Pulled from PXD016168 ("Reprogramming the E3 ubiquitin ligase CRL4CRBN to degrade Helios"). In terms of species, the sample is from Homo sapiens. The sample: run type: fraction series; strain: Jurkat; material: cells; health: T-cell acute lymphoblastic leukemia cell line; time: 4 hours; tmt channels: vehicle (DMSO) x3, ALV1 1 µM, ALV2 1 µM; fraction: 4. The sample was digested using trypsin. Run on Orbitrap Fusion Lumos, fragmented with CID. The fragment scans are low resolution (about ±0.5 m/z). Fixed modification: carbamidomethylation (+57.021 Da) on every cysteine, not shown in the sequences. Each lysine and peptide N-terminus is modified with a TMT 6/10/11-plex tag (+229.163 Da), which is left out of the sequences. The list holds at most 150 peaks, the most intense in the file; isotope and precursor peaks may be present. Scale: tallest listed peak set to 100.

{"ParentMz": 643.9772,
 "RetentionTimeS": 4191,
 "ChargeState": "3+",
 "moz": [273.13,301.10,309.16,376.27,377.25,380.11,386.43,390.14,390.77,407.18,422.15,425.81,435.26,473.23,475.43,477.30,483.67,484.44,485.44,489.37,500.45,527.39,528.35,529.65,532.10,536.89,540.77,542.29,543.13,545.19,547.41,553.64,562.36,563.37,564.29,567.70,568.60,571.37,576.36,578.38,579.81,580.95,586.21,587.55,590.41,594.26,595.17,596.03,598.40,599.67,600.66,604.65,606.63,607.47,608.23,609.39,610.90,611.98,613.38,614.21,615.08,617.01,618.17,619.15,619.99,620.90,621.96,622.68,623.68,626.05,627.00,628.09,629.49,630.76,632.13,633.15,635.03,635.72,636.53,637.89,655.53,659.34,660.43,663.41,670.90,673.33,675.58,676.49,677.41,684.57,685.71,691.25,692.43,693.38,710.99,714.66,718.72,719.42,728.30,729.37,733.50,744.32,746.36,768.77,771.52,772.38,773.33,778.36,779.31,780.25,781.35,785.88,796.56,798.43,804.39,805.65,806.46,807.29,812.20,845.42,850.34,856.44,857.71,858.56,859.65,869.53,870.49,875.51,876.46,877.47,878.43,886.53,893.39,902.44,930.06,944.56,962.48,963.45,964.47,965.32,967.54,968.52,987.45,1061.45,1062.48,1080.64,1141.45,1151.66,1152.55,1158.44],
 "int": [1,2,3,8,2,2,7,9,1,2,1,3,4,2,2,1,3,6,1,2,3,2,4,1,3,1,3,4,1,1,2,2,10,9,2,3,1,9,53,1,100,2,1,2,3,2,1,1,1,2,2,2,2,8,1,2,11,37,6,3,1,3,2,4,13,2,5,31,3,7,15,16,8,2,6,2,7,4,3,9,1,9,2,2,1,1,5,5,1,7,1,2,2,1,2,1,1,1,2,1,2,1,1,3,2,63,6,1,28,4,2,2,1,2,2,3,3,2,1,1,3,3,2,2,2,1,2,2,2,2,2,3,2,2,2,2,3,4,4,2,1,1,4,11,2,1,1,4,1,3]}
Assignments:
y6 779.31
y6²⁺ 390.14
y7 +A 850.34
y7²⁺ 425.81
y9 +PN 1061.45
y10 +P 1158.44
y10²⁺ 579.81
b3 +EWN 659.34
b4 +L 772.38
b8 1151.66
b8²⁺ 576.36
prec-H2O³⁺ 637.89
b3 13C 660.43
b4 13C 773.33
y6 13C 780.25
y9 13C 1062.48
b8 13C 1152.55
Potential peptides:
1. EWNLPPNAPACM[+15.9949]ER: 99%
Mods: oxidation on M12 | Molecular formula: C80[13C]4H129N22[15N]O25S2 | Calculated monoisotopic mass: 1928.9076 Da | Precursor mass error: +1.1 ppm | Backbone bonds with an ion: 5 of 13 | Protein: Methylosome protein WDR77 (WDR77, Q9BQA1) | Position in protein: 16-29 | Species: Homo sapiens | Residues the ladder does not order: E1-N3, P6-N7, P9-R14